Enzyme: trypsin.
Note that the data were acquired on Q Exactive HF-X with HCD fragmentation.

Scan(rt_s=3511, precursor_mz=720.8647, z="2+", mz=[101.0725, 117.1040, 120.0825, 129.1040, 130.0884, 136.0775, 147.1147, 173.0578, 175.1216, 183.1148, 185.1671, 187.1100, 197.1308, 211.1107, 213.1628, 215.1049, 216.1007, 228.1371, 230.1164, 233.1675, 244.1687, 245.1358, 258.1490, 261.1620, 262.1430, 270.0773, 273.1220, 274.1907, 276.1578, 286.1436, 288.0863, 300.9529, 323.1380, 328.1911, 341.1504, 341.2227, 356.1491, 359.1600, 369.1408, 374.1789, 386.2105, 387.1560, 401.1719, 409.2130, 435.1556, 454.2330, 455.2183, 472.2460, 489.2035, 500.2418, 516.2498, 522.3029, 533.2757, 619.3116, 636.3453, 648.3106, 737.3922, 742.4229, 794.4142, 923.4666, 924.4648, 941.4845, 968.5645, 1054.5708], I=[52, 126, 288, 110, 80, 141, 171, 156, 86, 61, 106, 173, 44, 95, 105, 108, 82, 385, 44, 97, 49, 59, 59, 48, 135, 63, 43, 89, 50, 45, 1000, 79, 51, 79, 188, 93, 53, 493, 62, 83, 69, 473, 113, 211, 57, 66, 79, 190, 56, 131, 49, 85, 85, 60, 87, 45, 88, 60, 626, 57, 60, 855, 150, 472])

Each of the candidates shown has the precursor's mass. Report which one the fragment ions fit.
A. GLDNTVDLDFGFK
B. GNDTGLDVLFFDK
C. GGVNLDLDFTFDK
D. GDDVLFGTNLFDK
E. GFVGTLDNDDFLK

Answer: D, GDDVLFGTNLFDK. The matched b and y ions number 2 for A, 3 for B, 3 for C, 12 for D and 1 for E.

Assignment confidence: 0.99
Assignments:
mz,ion
120.0825,Imm-F
129.1040,y1-18
130.0884,y1-17
147.1147,y1
173.0578,b2
185.1671,internal-VL-28
187.1100,internal-DV-28
213.1628,internal-VL
215.1049,internal-DV
216.1007,internal-TN
228.1371,internal-NL
233.1675,internal-LF-28
261.1620,internal-LF
262.1430,y2
270.0773,b3-18
273.1220,internal-GTN
288.0863,b3
328.1911,internal-DVL
359.1600,a4
369.1408,b4-18
386.2105,internal-GTNL
387.1560,b4
409.2130,y3
472.2460,a5
500.2418,b5
522.3029,y4
619.3116,y5-17
636.3453,y5
737.3922,y6
794.4142,y7
923.4666,y8-18
924.4648,y8-17
941.4845,y8
1054.5708,y9